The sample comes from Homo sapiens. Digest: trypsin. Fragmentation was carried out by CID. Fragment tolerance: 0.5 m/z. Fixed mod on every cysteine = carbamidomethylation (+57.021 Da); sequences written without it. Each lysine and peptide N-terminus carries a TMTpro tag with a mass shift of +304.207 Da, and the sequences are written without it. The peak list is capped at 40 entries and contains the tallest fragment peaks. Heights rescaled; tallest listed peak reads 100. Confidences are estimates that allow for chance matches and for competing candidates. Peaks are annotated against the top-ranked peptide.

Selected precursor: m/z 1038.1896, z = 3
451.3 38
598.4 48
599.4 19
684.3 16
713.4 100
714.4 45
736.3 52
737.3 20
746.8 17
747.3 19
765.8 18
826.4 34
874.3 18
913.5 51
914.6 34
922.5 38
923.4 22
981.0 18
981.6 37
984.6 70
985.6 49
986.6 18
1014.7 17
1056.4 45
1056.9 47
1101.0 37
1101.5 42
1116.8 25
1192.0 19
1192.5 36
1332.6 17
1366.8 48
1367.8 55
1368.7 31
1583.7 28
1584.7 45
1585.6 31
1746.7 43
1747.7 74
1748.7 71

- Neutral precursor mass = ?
  The expression (m/z − 1.00728) × 3 evaluates to 3111.547 Da.

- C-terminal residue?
  It is lysine (K).

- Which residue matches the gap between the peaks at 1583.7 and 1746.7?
  A difference of 163.0 is observed; it matches tyrosine (Y), residue mass 163.1.

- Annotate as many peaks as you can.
  y3 at 713.4; y6 at 984.6; b4 at 736.3; y5 at 913.5; y6 13C at 985.6; y10 at 1366.8; y2 at 598.4; y3 13C at 714.4; b12 at 1746.7; y1 at 451.3; b5 or b13++ at 922.5; b17++ at 1101.0; y4 at 826.4; y5 13C at 914.6; b11 at 1583.7; b4 13C at 737.3; b19-H2O++ or b19-NH3++ at 1192.0; y2 13C at 599.4; b12++ at 874.3; y11++ at 765.8; y10++ at 684.3

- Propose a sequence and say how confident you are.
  {"CSAIWSEDGCIYPATIASIDFK": "99%"}

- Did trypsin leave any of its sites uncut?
  No missed cleavages.

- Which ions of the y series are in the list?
  y1, y2, y3, y4, y5, y6, y10 and y11.

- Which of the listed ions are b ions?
  b4, b11, b12 and b17.

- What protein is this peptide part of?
  Survival motor neuron protein (SMN1, Q16637), residues 98 to 119.